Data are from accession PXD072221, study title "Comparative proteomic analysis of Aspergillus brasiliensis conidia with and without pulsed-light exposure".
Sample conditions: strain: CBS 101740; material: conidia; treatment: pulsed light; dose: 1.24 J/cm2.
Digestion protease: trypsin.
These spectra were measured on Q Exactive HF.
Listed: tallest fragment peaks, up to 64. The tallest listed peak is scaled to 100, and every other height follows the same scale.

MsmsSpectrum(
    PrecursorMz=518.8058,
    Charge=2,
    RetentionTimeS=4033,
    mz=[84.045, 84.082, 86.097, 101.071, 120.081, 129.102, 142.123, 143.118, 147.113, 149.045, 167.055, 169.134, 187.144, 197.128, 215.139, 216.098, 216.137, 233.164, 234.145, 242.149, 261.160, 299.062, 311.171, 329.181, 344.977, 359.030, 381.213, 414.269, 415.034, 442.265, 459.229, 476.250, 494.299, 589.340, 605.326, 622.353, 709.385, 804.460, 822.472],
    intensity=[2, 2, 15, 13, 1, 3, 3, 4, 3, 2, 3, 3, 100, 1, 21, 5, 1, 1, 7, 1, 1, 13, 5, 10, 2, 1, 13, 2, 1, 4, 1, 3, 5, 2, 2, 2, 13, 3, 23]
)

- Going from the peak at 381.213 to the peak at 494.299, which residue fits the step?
  The distance between the peaks is 113.086, which fits the residue mass of leucine or isoleucine (L/I), 113.084.

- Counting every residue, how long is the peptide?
  Residues: 9.

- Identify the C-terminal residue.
  K, that is, lysine.

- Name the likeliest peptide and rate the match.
    TILSQIFSK - 99%

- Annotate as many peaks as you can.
  147.113 = y1, 234.145 = y2, 381.213 = y3, 494.299 = y4, 622.353 = y5, 709.385 = y6, 822.472 = y7, 215.139 = b2, 129.102 = y1-H2O, 216.137 = y2-H2O, 605.326 = y5-NH3, 804.460 = y7-H2O, 197.128 = b2-H2O, 187.144 = a2, 216.098 = internal-SQ, 233.164 = internal-IF-CO, 242.149 = internal-QI, 261.160 = internal-IF, 311.171 = internal-LSQ-H2O, 329.181 = internal-LSQ, 442.265 = internal-ILSQ, 476.250 = internal-SQIF, 84.045 = imm. Q-NH3, 84.082 = imm. K-NH3, 86.097 = imm. L/I, 101.071 = imm. Q, 120.081 = imm. F